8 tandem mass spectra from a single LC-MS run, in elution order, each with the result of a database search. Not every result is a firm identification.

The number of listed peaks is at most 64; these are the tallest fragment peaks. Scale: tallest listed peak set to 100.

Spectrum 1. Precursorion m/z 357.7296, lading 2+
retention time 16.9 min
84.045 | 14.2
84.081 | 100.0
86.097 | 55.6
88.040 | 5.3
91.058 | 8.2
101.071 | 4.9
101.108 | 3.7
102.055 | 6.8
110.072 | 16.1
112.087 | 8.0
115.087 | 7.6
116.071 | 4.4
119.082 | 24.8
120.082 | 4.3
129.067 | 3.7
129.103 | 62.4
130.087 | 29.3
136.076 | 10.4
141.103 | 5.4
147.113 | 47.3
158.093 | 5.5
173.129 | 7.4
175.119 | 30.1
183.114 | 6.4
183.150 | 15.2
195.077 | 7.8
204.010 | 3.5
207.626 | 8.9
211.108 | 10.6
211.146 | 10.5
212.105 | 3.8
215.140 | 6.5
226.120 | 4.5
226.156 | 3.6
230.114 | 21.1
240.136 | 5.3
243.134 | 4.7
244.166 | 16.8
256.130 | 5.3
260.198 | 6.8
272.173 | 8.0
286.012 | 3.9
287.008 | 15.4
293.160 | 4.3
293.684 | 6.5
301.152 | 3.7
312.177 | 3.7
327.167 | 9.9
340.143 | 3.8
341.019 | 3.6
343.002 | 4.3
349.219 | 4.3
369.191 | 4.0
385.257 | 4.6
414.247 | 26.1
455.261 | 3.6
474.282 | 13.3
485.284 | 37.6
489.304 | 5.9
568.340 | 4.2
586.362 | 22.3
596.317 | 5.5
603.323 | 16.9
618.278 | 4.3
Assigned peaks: K-NH3 immonium (84.081) | y1-H2O (129.103) | L/I immonium (86.097) | y1 (147.113) | y1-NH3 (130.087) | y6 (586.362) | SAA internal (230.114) | PSAA internal (327.167) | y2 (260.198) | y6^2+ (293.684) | y5 (489.304) | PSA internal (256.130) | p-NH3^2+ (349.219) | b6 (568.340) | SAA-H2O internal (212.105) | a1 (101.108) | b2 (226.156) | b5 (455.261)
Matches:
1. KPSAALK, likely, 75%
2. other, long shot, 25%
Neutral mass: 713.445 Da

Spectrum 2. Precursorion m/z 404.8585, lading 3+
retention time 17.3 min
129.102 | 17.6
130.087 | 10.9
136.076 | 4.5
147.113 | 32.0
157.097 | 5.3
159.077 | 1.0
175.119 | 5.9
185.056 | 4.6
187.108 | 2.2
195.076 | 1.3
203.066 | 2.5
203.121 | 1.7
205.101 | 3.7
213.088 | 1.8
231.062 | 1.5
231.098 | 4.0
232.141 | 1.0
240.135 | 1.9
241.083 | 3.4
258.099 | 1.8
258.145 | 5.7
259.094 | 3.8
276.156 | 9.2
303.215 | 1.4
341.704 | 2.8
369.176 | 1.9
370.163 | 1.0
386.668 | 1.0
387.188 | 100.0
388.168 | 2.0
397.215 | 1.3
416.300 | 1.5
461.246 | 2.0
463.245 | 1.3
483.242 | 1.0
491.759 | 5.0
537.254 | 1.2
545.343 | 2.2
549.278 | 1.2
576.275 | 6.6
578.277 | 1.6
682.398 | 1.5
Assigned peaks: y1 (175.119) | y8^2+ (491.759) | y5^2+ (341.704) | a2 (203.066) | y4 (545.343) | y3 (416.300) | b2 (231.062) | y5 (682.398) | y2 (303.215) | y7^2+ (463.245) | y9^2+ (549.278) | y8-NH3^2+ (483.242)
Matches:
1. DDGNEHEIKR, very likely, 90%
Chemical formula: C48H77N17O20 | Explained intensity: 11% | Neutral mass: 1211.554 Da | Residues the ladder does not order: N4-E5

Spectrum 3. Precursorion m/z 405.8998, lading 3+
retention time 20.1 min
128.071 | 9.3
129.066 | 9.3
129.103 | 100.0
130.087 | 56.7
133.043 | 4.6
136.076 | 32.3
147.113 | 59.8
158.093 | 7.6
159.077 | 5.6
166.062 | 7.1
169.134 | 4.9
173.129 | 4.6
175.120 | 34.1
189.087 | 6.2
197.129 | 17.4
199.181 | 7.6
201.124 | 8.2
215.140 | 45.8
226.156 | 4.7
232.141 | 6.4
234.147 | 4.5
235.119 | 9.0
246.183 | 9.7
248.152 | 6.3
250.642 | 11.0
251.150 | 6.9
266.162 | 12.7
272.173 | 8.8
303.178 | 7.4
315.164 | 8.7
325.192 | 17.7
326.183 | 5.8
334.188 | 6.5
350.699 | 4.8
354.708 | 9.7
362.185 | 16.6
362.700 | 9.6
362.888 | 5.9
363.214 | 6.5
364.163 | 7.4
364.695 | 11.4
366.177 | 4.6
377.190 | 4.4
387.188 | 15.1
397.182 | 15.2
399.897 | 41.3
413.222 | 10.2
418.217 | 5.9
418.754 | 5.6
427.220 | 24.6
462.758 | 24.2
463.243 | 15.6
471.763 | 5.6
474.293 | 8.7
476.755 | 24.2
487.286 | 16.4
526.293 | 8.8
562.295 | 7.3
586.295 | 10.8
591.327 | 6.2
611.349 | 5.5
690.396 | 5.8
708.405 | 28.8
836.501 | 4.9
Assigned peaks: y1-H2O (129.103) | y1 (147.113) | y1-NH3 (130.087) | a2 (215.140) | p-H2O^3+ (399.897) | y6 (708.405) | b7-H2O^2+ (427.220) | b8-H2O^2+ (476.755) | y8^3+ (325.192) | b3-H2O (362.185) | y8^2+ (487.286) | HK internal (266.162) | y6^2+ (354.708) | y2 (246.183) | b6-H2O^2+ (362.700) | PH internal (235.119) | b9-H2O^2+ (526.293) | y4 (474.293) | PHE internal (364.163) | b5^2+ (303.178) | IH internal (251.150) | HKP internal (363.214) | y9^3+ (362.888) | y6-H2O (690.396) | y7^2+ (418.754) | y5 (611.349) | y7 (836.501) | KP internal (226.156) | HEV internal (366.177) | y3^2+ (173.129)
Matches:
1. EIHKPHEVVK, near certain, 99%
Chemical formula: C55H90N16O15 | Explained intensity: 62% | Neutral mass: 1214.678 Da | Residues the ladder does not order: none

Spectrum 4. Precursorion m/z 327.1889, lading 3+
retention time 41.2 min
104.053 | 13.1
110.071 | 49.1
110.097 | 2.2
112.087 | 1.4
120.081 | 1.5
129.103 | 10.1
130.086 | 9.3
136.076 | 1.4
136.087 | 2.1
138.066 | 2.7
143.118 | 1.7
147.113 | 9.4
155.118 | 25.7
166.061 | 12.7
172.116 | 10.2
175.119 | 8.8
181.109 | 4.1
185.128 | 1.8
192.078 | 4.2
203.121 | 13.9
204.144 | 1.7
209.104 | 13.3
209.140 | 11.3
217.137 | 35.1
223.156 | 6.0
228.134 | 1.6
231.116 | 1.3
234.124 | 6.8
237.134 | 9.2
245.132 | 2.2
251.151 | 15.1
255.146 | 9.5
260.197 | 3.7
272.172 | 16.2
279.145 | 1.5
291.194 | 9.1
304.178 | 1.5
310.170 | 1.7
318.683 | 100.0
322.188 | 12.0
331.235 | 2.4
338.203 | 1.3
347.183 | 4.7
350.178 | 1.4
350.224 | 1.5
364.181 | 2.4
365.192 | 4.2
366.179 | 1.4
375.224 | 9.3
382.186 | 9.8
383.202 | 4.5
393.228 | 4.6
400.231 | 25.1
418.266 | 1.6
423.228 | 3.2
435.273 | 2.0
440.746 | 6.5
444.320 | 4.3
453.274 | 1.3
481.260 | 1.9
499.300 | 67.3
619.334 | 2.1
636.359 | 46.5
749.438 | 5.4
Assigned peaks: y5^2+ (318.683) | y4 (499.300) | H immonium (110.071) | y5 (636.359) | MI-CO internal (217.137) | y3 (400.231) | y2 (272.172) | IH internal (251.151) | a2 (203.121) | M immonium (104.053) | HV-CO internal (209.140) | y2-NH3 (255.146) | y6^2+ (375.224) | HV internal (237.134) | y1 (175.119) | y7^2+ (440.746) | IH-CO internal (223.156) | y6 (749.438) | y3-NH3 (383.202) | HVQ internal (365.192) | MI internal (245.132) | y5-NH3 (619.334) | b4 (481.260) | y5-NH3^2+ (310.170) | VQ internal (228.134) | R-NH3 immonium (112.087) | b2 (231.116)
Matches:
1. VMIHVQPR, near certain, 99%
Chemical formula: C43H74N14O10S | Explained intensity: 71% | Neutral mass: 978.545 Da | Residues the ladder does not order: none

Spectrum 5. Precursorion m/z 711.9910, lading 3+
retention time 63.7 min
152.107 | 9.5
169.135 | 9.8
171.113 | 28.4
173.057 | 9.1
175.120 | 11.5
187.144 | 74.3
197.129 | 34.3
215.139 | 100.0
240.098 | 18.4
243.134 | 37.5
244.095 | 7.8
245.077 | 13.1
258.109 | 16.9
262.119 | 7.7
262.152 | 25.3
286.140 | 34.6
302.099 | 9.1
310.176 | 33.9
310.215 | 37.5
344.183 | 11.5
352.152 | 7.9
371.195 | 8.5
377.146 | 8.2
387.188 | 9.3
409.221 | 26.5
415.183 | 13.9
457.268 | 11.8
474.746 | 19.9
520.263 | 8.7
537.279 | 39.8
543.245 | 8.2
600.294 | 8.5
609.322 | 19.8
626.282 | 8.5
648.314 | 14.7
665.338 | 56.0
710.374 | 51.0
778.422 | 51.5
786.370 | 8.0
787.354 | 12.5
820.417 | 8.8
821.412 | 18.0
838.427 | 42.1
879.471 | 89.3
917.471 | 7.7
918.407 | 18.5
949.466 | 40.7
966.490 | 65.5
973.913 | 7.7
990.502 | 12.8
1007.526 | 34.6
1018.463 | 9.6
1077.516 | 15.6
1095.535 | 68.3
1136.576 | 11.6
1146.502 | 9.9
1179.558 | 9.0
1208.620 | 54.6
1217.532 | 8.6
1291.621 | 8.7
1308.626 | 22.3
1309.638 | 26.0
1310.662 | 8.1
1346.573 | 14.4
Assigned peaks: b2 (171.113) | y15^2+ (918.407) | y11 (1346.573) | y13^2+ (787.354) | y9 (1146.502) | y10 (1217.532) | y16-NH3^2+ (973.913)
Matches:
1. VAQDFNIEASKDC(+57.02)YTNMK, very likely, 90%
Chemical formula: C90H140N24O32S2 | Explained intensity: 7% | Neutral mass: 2132.951 Da | Residues the ladder does not order: V1-A2, D4-F5, N6-I7, S10-K18
Likely co-fragmented peptide: LGDEQTLQQFSR/2 at m/z 711.36, with y1 (175.120) | y2 (262.152) | b3 (286.140) | y3 (409.221) | b4 (415.183) | y4 (537.279) | b5 (543.245) | y5 (665.338) | y6 (778.422) | y7 (879.471) | y8 (1007.526) | y9 (1136.576) | y11 (1308.626)

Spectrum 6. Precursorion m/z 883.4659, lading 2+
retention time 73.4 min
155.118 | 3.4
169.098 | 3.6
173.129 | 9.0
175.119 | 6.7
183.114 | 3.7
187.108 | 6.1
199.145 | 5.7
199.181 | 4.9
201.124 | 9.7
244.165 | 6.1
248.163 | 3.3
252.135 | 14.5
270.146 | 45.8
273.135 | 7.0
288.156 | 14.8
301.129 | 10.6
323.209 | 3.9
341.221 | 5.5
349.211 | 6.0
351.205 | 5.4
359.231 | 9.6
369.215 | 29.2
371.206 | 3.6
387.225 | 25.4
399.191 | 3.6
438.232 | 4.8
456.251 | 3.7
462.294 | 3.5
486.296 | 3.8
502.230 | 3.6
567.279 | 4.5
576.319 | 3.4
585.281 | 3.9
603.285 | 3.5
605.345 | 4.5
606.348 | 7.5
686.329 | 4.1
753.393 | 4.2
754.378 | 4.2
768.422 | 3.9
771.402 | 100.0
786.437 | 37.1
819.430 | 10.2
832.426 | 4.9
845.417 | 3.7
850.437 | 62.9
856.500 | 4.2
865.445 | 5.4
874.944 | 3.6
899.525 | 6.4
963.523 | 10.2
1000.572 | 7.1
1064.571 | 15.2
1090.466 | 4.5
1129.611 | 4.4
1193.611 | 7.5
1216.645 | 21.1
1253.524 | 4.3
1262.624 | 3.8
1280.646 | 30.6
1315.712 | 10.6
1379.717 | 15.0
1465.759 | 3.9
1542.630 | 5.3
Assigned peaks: y8 (850.437) | b3-H2O (270.146) | y8-CH4SO (786.437) | y12 (1280.646) | b4-H2O (369.215) | b4 (387.225) | y12-CH4SO (1216.645) | y10 (1064.571) | y13 (1379.717) | b3 (288.156) | y13-CH4SO (1315.712) | y9 (963.523) | TV internal (201.124) | a4 (359.231) | TV-CO internal (173.129) | y6 (606.348) | y11 (1193.611) | y10-CH4SO (1000.572) | y9-CH4SO (899.525) | b2 (187.108) | y3 (349.211) | VV internal (199.145) | y8-H2O (832.426) | y11-CH4SO (1129.611) | y7 (753.393) | b5 (486.296) | y12-H2O (1262.624) | TV-H2O internal (183.114) | b2-H2O (169.098) | PM(+15.99)GSIT internal (603.285) | y4 (462.294) | y2 (248.163)
Matches:
1. VSTVVSETLPM(+15.99)GSITTK, near certain, 99%
Chemical formula: C75H132N18O28S | Explained intensity: 62% | Neutral mass: 1764.917 Da | Residues the ladder does not order: V1-S2, G12-S13, T16-K17

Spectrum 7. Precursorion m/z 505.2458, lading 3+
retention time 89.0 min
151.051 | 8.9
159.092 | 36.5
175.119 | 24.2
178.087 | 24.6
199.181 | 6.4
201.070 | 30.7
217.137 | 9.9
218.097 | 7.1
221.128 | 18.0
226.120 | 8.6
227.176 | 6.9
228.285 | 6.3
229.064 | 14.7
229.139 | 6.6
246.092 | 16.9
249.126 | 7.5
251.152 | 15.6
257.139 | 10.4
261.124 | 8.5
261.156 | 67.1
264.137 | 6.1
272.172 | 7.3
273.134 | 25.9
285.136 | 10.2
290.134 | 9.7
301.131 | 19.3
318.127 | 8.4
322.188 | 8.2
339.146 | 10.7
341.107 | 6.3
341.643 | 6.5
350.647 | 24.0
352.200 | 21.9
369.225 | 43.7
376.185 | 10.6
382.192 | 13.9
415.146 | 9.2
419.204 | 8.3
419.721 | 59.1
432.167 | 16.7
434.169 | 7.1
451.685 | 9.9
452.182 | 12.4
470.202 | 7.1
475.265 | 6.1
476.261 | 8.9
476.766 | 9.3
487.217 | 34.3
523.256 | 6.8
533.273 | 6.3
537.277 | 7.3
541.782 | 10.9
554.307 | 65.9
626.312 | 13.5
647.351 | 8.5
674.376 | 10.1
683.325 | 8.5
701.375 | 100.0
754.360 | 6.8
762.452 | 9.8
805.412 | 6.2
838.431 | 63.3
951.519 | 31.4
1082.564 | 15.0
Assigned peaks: y6 (701.375) | y5 (554.307) | y7 (838.431) | y7^2+ (419.721) | y3 (369.225) | W immonium (159.092) | y8 (951.519) | NW-CO internal (273.134) | y1 (175.119) | y3-NH3 (352.200) | NW internal (301.131) | b2 (246.092) | b3 (432.167) | LH internal (251.152) | y9 (1082.564) | b2-NH3 (229.064) | MLH internal (382.192) | y10-NH3^2+ (626.312) | y9^2+ (541.782) | HF-CO internal (257.139) | HF internal (285.136) | WM-CO internal (290.134) | y8^2+ isotope (476.766) | b3-NH3 (415.146) | y8^2+ (476.261) | QP internal (226.120) | y11-NH3^2+ (683.325) | WM internal (318.127) | y2 (272.172) | y5-NH3 (537.277) | a2 (218.097) | y9-NH3^2+ (533.273)
Matches:
1. MNWMLHFGQPPR, near certain, 99%
Chemical formula: C69H100N20O15S2 | Explained intensity: 64% | Neutral mass: 1512.716 Da | Residues the ladder does not order: M1-N2, G8-Q9

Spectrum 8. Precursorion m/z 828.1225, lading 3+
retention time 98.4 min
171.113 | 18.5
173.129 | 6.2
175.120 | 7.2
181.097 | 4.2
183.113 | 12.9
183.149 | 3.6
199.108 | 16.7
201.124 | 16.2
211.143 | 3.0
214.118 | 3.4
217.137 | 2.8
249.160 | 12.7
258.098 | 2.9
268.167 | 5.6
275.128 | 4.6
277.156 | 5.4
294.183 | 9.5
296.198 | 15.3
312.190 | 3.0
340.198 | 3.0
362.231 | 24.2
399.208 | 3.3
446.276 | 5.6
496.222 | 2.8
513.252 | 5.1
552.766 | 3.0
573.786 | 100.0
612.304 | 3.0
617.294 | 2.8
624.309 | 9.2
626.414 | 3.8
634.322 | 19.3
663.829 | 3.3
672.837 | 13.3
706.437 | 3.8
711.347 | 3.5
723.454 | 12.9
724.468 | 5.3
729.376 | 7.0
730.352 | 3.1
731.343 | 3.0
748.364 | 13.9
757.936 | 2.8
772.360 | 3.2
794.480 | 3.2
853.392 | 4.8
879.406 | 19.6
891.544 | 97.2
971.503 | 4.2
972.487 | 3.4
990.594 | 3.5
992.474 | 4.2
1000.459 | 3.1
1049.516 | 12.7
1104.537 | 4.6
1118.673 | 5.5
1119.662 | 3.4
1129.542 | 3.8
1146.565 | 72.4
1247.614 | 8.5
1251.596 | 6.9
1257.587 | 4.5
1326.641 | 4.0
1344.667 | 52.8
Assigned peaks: y8 (891.544) | y6^2+ (362.231) | y6 (723.454) | a2 (249.160) | y1 (175.120) | b11 (1251.596) | AVP internal (268.167) | y8^2+ (446.276) | y11 (1118.673) | b2 (277.156) | b10 (1104.537) | b9-H2O (971.503) | b9-NH3 (972.487) | PNKQDF internal (730.352) | PNK internal (340.198)
Matches:
1. IYTGSPNKQDFIGAVPAPPQLLR, very likely, 90%
Chemical formula: C114H180N30O32 | Explained intensity: 27% | Neutral mass: 2481.346 Da | Residues the ladder does not order: I1-Y2, T3-D10, G13-V15, P16-A17, P18-L22

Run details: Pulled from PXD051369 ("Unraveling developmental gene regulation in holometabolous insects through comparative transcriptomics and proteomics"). The sample was obtained from Bombyx mori. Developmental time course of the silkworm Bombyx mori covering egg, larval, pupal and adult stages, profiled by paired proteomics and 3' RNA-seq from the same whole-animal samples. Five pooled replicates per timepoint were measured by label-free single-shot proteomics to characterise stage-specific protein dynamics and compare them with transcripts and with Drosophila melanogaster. Experimental condition: material: whole animal; time: pupa, day 3 post-pupation; stage: pupa. Proteolysis: trypsin. Fragmentation by HCD; spectra measured on Orbitrap Exploris 480.